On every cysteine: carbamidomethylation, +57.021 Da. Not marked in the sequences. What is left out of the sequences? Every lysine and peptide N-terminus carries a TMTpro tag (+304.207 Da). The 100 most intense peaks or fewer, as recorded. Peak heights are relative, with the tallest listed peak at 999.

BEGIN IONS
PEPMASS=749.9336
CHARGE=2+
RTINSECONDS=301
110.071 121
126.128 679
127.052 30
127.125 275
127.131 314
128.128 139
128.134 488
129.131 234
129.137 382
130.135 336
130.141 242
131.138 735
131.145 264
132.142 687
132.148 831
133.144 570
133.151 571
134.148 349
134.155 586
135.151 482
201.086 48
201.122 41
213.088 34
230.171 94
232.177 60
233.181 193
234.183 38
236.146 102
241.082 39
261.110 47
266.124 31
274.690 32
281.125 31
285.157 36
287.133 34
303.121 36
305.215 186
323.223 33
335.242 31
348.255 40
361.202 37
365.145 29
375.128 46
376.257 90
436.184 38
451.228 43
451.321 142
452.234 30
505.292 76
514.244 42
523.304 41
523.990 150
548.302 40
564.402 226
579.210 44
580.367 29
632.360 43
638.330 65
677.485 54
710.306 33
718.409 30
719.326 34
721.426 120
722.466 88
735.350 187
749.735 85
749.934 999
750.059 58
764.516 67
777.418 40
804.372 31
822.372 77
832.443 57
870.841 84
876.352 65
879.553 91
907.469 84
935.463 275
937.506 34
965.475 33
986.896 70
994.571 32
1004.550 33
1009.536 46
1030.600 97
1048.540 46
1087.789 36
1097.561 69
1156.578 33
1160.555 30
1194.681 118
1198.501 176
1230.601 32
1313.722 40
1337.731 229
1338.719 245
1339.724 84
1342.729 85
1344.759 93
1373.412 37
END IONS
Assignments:
- y1 +K, 451.321
- y2 +L, 564.402
- y3 +I, 677.485
- y4 +S, 764.516
- y5 +D, 879.553
- y6 +D, 994.571
- b1 +A, 376.257
- b2 +E, 505.292
- b4 +DD, 735.350
- b5 +S, 822.372
- b6 +I, 935.463
- b7 +L, 1048.540
- b5-H2O, 804.372
- a1, 348.255
- a6, 907.469
- p^2+, 749.934
- intact tag, 305.215
- reporter, 126.128
- reporter, 127.125
- reporter, 127.131
- reporter, 128.128
- reporter, 128.134
- reporter, 129.131
- reporter, 129.137
- reporter, 130.135
- reporter, 130.141
- reporter, 131.138
- reporter, 131.145
- reporter, 132.142
- reporter, 132.148
- reporter, 133.144
- reporter, 133.151
- reporter, 134.148
- reporter, 134.155
- reporter, 135.151
Best match: AEDDSILK
Confidence in the match: firm
Chemical formula: C53[13C]14H113N11[15N]4O22
Calculated mass: 1497.8536 Da
Bond coverage: 7 of 7
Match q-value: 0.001
Protein match: ATP synthase F(0) complex subunit e, mitochondrial (ATP5ME, P56385)
Measured neutral mass: 1497.853 Da
Cleavage: one end was not made by the enzyme
Stretches of unproven order: none

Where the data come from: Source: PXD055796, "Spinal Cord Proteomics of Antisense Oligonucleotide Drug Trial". Taxonomy: Homo sapiens. Experimental condition: run type: fraction series; material: spinal cord tissue; extract: high-pH reversed-phase peptide fraction; fraction: 54. Enzymatic digestion was performed using trypsin. Data were collected with HCD fragmentation on Orbitrap Astral.